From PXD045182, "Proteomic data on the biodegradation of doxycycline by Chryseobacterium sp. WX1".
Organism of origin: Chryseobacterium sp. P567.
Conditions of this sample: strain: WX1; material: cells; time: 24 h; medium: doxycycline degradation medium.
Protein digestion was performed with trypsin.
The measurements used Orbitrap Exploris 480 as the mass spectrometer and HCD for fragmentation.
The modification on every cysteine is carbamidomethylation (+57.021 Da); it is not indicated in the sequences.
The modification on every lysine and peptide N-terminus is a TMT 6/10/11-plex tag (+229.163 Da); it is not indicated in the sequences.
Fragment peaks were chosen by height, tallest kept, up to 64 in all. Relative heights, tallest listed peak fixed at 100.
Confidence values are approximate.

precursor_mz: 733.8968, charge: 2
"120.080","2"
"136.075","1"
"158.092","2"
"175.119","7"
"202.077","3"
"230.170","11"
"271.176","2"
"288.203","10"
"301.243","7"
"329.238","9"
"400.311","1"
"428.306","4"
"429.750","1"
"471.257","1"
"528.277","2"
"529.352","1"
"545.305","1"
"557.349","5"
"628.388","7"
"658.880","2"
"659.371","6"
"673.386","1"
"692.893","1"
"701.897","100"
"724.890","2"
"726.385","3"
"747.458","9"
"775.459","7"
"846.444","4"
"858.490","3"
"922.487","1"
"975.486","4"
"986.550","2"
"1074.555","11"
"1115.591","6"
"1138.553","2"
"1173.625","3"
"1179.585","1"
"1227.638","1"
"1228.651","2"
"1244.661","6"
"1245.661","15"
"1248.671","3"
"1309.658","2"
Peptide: VVEAFM(ox)QEIR (99%)
PTMs: oxidation on M6
Molecular formula: C62[13C]4H108N15[15N]O19S
Monoisotopic mass: 1465.7802 Da
Mass error: -0.8 ppm
Share of listed intensity explained: 81%
Cleavages seen: 8 of 9
Precursor neutral mass: 1465.779 Da
Assignments: precursor-CH4SO++ at 701.897 | whole tag at 230.170 | y9-CH4SO at 1074.555 | y2 at 288.203 | b1 at 329.238 | a5 at 747.458 | b5 at 775.459 | y1 at 175.119 | a1 at 301.243 | b4 at 628.388 | b8-CH4SO at 1115.591 | b3 at 557.349 | b2 at 428.306 | y8-CH4SO at 975.486 | y7-CH4SO at 846.444 | b6-CH4SO at 858.490 | b7-CH4SO at 986.550 | imm. F at 120.080 | y4-NH3 at 528.277 | y9 at 1138.553 | y2-NH3 at 271.176 | y1-NH3 at 158.092 | precursor-H2O++ at 724.890 | a3 at 529.352 | a2 at 400.311 | b6 at 922.487 | b8 at 1179.585 | y4 at 545.305